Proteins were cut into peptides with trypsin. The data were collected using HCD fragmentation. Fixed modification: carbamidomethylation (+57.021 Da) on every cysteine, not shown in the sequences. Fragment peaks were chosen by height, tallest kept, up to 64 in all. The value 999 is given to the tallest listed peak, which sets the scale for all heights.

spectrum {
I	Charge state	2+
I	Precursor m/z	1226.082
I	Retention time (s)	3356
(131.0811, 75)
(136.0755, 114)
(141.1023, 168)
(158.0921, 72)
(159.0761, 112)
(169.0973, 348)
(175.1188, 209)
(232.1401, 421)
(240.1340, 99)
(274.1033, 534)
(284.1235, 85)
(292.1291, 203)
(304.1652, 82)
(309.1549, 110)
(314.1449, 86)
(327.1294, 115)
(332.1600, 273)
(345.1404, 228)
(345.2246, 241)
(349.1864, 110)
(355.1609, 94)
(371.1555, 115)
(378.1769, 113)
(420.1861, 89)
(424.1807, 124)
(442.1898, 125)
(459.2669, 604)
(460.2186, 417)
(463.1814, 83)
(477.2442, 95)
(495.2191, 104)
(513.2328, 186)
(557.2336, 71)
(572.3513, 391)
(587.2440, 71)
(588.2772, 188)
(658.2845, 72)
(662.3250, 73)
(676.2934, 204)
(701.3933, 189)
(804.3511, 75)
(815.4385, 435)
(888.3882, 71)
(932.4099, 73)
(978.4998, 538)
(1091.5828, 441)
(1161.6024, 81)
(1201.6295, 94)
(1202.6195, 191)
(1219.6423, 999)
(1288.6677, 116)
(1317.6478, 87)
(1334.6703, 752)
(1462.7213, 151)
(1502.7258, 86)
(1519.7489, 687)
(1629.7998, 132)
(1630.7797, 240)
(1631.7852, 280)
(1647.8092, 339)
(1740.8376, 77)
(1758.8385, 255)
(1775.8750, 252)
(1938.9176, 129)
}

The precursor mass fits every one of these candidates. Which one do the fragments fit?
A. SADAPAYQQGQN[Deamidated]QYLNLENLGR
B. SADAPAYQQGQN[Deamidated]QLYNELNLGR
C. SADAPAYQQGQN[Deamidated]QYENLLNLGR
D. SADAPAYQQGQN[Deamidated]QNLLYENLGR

B: SADAPAYQQGQN[Deamidated]QLYNELNLGR.

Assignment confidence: 0.99
Annotation: {"131.0811": "a2", "136.0755": "immonium Y", "141.1023": "int. AP-CO", "158.0921": "y1-NH3", "159.0761": "b2", "169.0973": "int. AP", "175.1188": "y1", "232.1401": "y2", "240.1340": "int. APA", "274.1033": "b3", "284.1235": "int. DAP", "292.1291": "int. YQ", "314.1449": "int. QQG", "327.1294": "b4-H2O", "332.1600": "int. PAY", "345.1404": "b4", "345.2246": "y3", "355.1609": "int. ADAP", "420.1861": "int. YQQ", "424.1807": "b5-H2O", "442.1898": "b5", "459.2669": "y4", "460.2186": "int. PAYQ", "495.2191": "b6-H2O", "513.2328": "b6", "572.3513": "y5", "588.2772": "int. PAYQQ", "658.2845": "b7-H2O", "676.2934": "b7", "701.3933": "y6", "804.3511": "b8", "815.4385": "y7", "932.4099": "b9", "978.4998": "y8", "1091.5828": "y9", "1201.6295": "y10-H2O", "1202.6195": "y10-NH3", "1219.6423": "y10", "1317.6478": "y11-NH3", "1334.6703": "y11", "1462.7213": "y12", "1502.7258": "y13-NH3", "1519.7489": "y13", "1629.7998": "y14-H2O", "1630.7797": "y14-NH3", "1631.7852": "y14-NH3 isotope", "1647.8092": "y14", "1758.8385": "y15-NH3", "1775.8750": "y15", "1938.9176": "y16"}